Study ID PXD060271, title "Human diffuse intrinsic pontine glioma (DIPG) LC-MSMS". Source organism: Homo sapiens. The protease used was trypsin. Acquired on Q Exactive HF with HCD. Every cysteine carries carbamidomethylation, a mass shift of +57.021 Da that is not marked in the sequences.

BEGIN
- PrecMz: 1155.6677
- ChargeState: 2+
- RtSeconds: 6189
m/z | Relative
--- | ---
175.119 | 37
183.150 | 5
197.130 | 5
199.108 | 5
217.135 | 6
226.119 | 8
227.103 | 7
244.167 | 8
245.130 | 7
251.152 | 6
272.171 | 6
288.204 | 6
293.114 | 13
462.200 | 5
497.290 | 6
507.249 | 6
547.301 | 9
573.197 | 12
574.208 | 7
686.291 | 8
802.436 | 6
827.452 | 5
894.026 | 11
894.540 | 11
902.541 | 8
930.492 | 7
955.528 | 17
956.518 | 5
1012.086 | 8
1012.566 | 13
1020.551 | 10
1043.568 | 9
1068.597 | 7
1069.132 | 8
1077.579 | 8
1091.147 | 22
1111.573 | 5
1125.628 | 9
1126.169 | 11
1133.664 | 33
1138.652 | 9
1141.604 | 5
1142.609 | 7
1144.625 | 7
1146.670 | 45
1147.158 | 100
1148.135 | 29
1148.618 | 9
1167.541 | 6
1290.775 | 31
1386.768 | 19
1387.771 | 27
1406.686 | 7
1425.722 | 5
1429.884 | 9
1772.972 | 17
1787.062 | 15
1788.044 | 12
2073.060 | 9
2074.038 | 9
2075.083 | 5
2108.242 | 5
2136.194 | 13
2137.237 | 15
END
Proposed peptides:
- EYITPFIRPVMQALLHIIR, 90%
PTMs: none; Molecular formula: C109H176N28O25S; Monoisotopic mass: 2309.3082 Da; Mass error: +5.5 ppm; Share of listed intensity explained: 48%; Bond coverage: 8 of 18; From protein: Importin-7 (IPO7, O95373); Species: Homo sapiens; Measured neutral mass: 2309.321 Da; Residues the ladder does not order: I3-T4, P5-R8, P9-L15
Ions assigned:
y1	175.119
y2	288.204
y11	1290.775
y15++	902.541
y18++	1091.147
b2	293.114
b4	507.249
b8	1020.551
b15	1772.972
b16++	955.528
b18	2136.194
b18++	1068.597
y15-NH3	1787.062
y15-NH3++	894.026
prec-H2O++	1146.670
prec-NH3++	1147.158
internal PV	197.130
internal TP	199.108
internal PF-CO	217.135
internal PF	245.130
internal LH	251.152